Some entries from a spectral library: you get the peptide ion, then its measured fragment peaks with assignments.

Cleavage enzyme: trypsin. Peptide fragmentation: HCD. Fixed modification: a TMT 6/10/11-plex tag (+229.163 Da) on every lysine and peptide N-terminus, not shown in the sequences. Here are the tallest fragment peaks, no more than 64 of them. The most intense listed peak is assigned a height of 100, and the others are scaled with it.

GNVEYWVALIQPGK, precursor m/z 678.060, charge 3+
110.072 43
120.081 96
136.075 25 immonium Y
157.342 17
159.091 64 immonium W
169.135 16
203.671 15
230.170 99 tag ion
248.180 22
277.233 16
287.187 23 b1
372.286 21
376.274 46 y1
399.732 21
400.276 90
433.288 27
463.680 16
489.750 44
513.365 57
530.347 100 y3
531.363 26
539.280 52
574.797 24
616.351 24
629.355 25 b4
658.412 20 y4
666.531 16
687.431 22
749.896 18
792.404 57 b5
798.438 19
800.524 19
804.390 20
818.416 20
837.730 19
955.457 17
969.432 18
978.485 25 b6
979.463 17
1032.101 18
1077.582 22
1148.563 27
1311.802 16
1317.743 46
1334.745 16
1369.820 24
1450.113 21
1640.924 17
1701.650 23
1706.626 23
1791.142 17
1885.223 34
1886.706 21
1887.792 36
1888.175 19
1888.809 55
1889.690 17
1892.469 43
1906.151 32
1931.023 23
1933.675 38
1963.927 24
1966.200 30
1989.677 27
Confidence: 0.90

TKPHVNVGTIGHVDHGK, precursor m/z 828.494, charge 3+
110.072 5 immonium H
112.052 3
136.063 8
152.058 4
176.161 2
230.172 15 tag ion
272.173 12
331.222 2 b1
376.280 5 y1
433.302 16 y2
444.616 2
444.786 13
445.793 100
447.805 5
461.264 7 y6^2+
461.803 12 b4^2+
489.775 6 y7^2+
497.338 4
504.326 2
511.336 8 b5^2+
546.813 2
554.356 2
568.359 16 b6^2+
570.361 29 y3
603.896 5
617.892 8 b7^2+
625.348 3 y10^2+
646.404 7 b8^2+
660.489 3 a2
682.932 2
683.421 2
685.389 23 y4
687.924 8 b9-H2O^2+
688.402 6
688.496 8
689.486 2
696.928 7 b9^2+
744.462 3 b10-H2O^2+
753.472 6 b10^2+
777.129 2
781.983 8 b11^2+
784.459 12 y5
814.141 3
822.488 13 p-H2O^3+
836.511 7
850.511 9 b12^2+
898.503 3 y15^2+
900.048 8 b13^2+
921.522 5 y6
922.614 3
957.560 10 b14^2+
958.061 14 b14^2+ M+1
978.542 13 y7
1026.091 2 b15^2+
1026.595 3 b15^2+ M+1
1091.614 2
1135.712 3 b6
1155.170 2
1163.171 3
1163.676 9
1234.773 2 b7
1249.702 5 y10
1887.927 2
1888.753 4
Confidence: 0.99